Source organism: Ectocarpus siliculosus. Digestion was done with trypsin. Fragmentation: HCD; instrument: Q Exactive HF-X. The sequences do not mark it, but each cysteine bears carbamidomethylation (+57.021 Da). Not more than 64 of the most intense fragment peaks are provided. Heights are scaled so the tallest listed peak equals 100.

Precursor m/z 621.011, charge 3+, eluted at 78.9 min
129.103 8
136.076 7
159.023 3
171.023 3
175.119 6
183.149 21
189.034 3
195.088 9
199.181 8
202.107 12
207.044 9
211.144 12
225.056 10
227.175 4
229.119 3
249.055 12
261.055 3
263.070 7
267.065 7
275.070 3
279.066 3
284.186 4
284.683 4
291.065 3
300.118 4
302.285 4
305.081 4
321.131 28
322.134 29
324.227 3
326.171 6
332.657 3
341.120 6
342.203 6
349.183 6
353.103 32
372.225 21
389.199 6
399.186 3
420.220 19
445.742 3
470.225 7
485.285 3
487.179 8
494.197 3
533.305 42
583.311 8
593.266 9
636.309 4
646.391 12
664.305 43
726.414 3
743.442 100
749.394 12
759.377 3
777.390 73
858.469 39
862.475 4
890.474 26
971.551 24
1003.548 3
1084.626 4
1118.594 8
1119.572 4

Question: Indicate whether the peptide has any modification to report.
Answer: Modifications to report: none.

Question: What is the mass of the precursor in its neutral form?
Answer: 1860.011 Da, i.e. (m/z − 1.00728) × 3.

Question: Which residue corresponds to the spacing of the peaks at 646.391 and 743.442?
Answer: The match is proline (P): gap 97.051, residue mass 97.053.

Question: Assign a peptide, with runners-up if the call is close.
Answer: GHPSDVALILDPIIASSR
Assignment confidence: 0.99

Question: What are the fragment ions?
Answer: y7+ at 743.442, b8+ at 777.390, b7+ at 664.305, y5+ at 533.305, y8+ at 858.469, b9+ at 890.474, y9+ at 971.551, internal PI-CO at 183.149, y7++ at 372.225, y4+ at 420.220, a8+ at 749.394, internal PI at 211.144, y6+ at 646.391, b6+ at 593.266, b2+ at 195.088, internal LI-CO at 199.181, b11+ at 1118.594, internal PSDVAL at 583.311, internal PSDVA at 470.225, internal ILD at 342.203, y3+ at 349.183, b8++ at 389.199, internal LDP at 326.171, y1+ at 175.119, internal LI at 227.175, a9+ at 862.475, internal PSD at 300.118, a7+ at 636.309, internal PSDV at 399.186, y7-NH3+ at 726.414, b9++ at 445.742, internal LD at 229.119, b7++ at 332.657, b8-H2O+ at 759.377, internal PII at 324.227, b5+ at 494.197

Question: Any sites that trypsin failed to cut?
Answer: No site was missed.

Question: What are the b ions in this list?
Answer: b2, b5, b6, b7, b8, b9 and b11.

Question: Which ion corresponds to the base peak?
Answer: At m/z 743.442: y7+, corresponding to the last 7 residues (PIIASSR), charge 1+.